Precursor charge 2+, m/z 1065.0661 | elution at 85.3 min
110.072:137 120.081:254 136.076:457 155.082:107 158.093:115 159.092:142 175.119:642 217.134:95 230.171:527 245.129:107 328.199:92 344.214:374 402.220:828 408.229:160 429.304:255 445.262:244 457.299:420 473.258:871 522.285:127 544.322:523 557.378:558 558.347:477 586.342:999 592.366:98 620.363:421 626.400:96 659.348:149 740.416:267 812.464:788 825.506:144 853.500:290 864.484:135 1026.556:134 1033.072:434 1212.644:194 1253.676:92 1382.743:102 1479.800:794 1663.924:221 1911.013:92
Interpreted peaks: 175.119 [y1 +R] | 557.378 [y5] | 402.220 [b2 +(tmt)-GD] | 473.258 [b3 +A] | 586.342 [b4 +L] | 740.416 [b6 +PG] | 853.500 [b7 +I] | 1253.676 [b10 +WVD] | 158.093 [y1-17] | 328.199 [y3-17] | 812.464 [y8-64] | 1026.556 [y10-64] | 1212.644 [y11-64] | 1382.743 [y13-64] | 1479.800 [y14-64] | 1663.924 [y16-64] | 445.262 [a3] | 558.347 [a4] | 825.506 [a7] | 1033.072 [prec-64^2] | 159.092 [immonium W] | 230.171 [whole tag]
Suggested sequence: (tmt)-GDALPGIWVDGM(ox)DVLAVR
Reliability: 90%
Next best: n/a
PTMs: a TMT 6/10/11-plex tag on the N-terminus and oxidation on M12
Theoretical neutral mass: 2128.1190 Da
Share of listed intensity explained: 69%
Cleavages seen: 8 of 17
Order not fixed by the main ion series: G1-D2, P5-G6, W8-D10, G11-D13, V14-V17

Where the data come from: Material from Drosophila melanogaster was analysed. Proteolytic enzyme: trypsin. The fragments were produced by HCD.